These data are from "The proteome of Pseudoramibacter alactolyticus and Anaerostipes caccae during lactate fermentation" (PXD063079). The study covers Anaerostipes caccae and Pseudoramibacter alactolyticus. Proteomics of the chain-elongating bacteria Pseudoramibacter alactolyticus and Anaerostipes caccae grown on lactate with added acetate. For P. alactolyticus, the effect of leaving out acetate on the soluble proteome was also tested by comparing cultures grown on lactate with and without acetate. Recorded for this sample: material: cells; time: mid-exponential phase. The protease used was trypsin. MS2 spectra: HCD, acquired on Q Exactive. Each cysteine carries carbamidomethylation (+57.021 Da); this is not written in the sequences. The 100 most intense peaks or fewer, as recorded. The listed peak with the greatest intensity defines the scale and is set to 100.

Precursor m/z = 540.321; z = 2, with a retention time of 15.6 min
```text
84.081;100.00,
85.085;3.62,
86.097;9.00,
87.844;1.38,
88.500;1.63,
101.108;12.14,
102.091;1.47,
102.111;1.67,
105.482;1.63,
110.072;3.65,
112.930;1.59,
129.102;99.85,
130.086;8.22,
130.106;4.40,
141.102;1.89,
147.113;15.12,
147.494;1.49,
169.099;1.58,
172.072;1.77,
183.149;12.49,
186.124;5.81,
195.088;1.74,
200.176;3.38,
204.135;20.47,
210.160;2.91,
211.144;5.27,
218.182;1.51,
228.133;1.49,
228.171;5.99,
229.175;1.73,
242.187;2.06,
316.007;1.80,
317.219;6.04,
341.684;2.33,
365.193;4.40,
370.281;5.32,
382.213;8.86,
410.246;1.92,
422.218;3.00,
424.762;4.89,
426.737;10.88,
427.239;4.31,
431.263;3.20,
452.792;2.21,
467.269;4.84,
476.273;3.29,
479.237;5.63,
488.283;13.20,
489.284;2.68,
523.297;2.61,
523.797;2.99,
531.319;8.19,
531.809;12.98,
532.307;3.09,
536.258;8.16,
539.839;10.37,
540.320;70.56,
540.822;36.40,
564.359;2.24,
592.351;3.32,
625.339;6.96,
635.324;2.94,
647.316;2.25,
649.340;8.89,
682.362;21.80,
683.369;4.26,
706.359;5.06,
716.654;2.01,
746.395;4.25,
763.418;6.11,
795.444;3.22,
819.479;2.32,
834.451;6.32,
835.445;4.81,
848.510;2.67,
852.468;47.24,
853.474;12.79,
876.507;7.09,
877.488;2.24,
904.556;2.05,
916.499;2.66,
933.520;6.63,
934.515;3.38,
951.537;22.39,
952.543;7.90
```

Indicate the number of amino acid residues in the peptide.
It contains 11 residues.

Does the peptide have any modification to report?
No, there is none to report.

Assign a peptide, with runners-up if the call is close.
* KVGLGHGNLGK [very high]

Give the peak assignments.
84.08 is imm. K-NH3, 85.09 is imm. K-NH3 isotope, 86.10 is imm. L/I, 101.11 is a1, 102.11 is a1 isotope, 110.07 is imm. H, 129.10 is y1-H2O, 130.09 is y1-NH3, 130.11 is y1-H2O isotope, 147.11 is y1, 172.07 is int GN, 186.12 is y2-H2O, 195.09 is int GH, 200.18 is a2, 204.14 is y2, 210.16 is b2-H2O, 211.14 is b2-NH3, 228.13 is int NL, 228.17 is b2, 229.18 is b2 isotope, 317.22 is y3, 341.68 is y7++, 365.19 is int GLGH, 382.21 is b8++, 422.22 is int HGNL, 426.74 is y9++, 427.24 is y9++ isotope, 431.26 is y4, 467.27 is b10++, 476.27 is y10++, 488.28 is y5, 489.28 is y5 isotope, 531.32 is prec-H2O++, 531.81 is prec-NH3++, 532.31 is prec-NH3++ isotope, 540.32 is prec++, 540.82 is prec++ isotope, 564.36 is a6, 592.35 is b6, 625.34 is y6, 682.36 is y7, 683.37 is y7 isotope, 746.40 is b8-NH3, 763.42 is b8, 795.44 is y8, 848.51 is a9, 852.47 is y9, 853.47 is y9 isotope, 876.51 is b9, 916.50 is b10-NH3, 933.52 is b10, 951.54 is y10, 952.54 is y10 isotope

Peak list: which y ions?
y1, y2, y3, y4, y5, y6, y7, y8, y9 and y10.

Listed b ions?
b2, b6, b8, b9 and b10.

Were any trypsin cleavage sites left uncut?
1: after K1.

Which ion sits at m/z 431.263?
Ion y4 is the peak at m/z 431.263: the last 4 residues (NLGK), charge 1+.